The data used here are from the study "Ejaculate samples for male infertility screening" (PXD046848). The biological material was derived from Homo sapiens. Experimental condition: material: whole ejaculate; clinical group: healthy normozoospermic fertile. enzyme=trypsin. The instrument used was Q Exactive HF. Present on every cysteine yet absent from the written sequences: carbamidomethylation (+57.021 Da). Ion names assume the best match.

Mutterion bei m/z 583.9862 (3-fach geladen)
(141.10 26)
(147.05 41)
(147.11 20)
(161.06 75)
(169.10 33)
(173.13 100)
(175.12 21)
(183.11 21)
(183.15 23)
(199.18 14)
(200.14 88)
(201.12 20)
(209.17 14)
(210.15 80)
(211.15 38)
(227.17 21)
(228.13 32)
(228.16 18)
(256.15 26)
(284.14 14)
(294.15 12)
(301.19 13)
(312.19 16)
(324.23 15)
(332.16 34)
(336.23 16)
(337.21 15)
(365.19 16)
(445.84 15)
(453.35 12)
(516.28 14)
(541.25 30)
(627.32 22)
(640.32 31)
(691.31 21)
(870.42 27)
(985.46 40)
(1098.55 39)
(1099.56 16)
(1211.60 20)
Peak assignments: 175.12 y1 +R | 541.25 y4 +HND | 640.32 y5 +V | 870.42 y7 +MV | 985.46 y8 +D | 1098.55 y9 +L | 1211.60 y10 +L | 228.13 b2 +NI | 200.14 a2 | 301.19 a3
Top hit: NITPLLLDMVVHNDR, probability 90%
Modifications: none; Theoretical neutral mass: 1748.9243 Da; Precursor error: +7.1 ppm; Share of listed intensity explained: 30%